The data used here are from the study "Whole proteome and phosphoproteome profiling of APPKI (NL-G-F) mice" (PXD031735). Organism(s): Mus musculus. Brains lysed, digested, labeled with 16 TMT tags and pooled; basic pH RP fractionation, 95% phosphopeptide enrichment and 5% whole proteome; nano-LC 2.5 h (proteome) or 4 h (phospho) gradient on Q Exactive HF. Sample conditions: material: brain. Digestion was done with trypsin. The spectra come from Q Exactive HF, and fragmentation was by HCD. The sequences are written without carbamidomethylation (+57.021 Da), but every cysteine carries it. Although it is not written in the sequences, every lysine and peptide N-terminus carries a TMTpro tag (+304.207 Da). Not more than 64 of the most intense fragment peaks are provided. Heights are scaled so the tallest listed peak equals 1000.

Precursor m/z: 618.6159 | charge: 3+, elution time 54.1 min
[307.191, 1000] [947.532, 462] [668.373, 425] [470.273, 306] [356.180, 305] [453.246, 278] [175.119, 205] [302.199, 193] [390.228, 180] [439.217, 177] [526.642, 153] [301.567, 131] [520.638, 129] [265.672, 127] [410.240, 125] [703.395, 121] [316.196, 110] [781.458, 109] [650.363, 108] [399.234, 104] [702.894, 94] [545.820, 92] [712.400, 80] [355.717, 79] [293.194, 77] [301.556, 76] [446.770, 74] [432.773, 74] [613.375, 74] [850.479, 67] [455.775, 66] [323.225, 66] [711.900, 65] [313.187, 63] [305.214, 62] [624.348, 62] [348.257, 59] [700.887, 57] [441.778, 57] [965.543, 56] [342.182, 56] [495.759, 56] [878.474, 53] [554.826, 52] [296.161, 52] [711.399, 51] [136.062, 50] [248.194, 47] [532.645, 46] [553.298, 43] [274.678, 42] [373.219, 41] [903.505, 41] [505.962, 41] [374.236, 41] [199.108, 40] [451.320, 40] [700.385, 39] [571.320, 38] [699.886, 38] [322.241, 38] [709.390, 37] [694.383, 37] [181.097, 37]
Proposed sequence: S[Phospho]RT[Phospho]PS[Phospho]LPTPPTR (prob. 99%)
Precursor error: +2.6 ppm
Bond coverage: 6 of 11
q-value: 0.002
Source protein: Microtubule-associated protein tau (Mapt, P10637)
Observed mass: 1852.826 Da
Peak labels:
[307.191, 1000][unknown] [947.532, 462][y9-98] [668.373, 425][y6] [470.273, 306][y4] [356.180, 305][b3-98^2+] [453.246, 278][y4-17] [175.119, 205][y1] [302.199, 193][unknown] [390.228, 180][unknown] [439.217, 177][unknown] [526.642, 153][unknown] [301.567, 131][unknown] [520.638, 129][unknown] [265.672, 127][b2-98^2+] [410.240, 125][unknown] [703.395, 121][unknown] [316.196, 110][unknown] [781.458, 109][y7] [650.363, 108][y6-18] [399.234, 104][unknown] [702.894, 94][unknown] [545.820, 92][unknown] [712.400, 80][unknown] [355.717, 79][unknown] [293.194, 77][unknown] [301.556, 76][unknown] [446.770, 74][unknown] [432.773, 74][unknown] [613.375, 74][unknown] [850.479, 67][y8-98] [455.775, 66][unknown] [323.225, 66][unknown] [711.900, 65][unknown] [313.187, 63][unknown] [305.214, 62][whole tag] [624.348, 62][unknown] [348.257, 59][unknown] [700.887, 57][unknown] [441.778, 57][unknown] [965.543, 56][unknown] [342.182, 56][unknown] [495.759, 56][unknown] [878.474, 53][unknown] [554.826, 52][unknown] [296.161, 52][int PTP] [711.399, 51][unknown] [136.062, 50][unknown] [248.194, 47][unknown] [532.645, 46][unknown] [553.298, 43][unknown] [274.678, 42][unknown] [373.219, 41][y3] [903.505, 41][unknown] [505.962, 41][unknown] [374.236, 41][unknown] [199.108, 40][unknown] [451.320, 40][unknown] [700.385, 39][unknown] [571.320, 38][y5] [699.886, 38][unknown] [322.241, 38][unknown] [709.390, 37][unknown] [694.383, 37][unknown] [181.097, 37][unknown]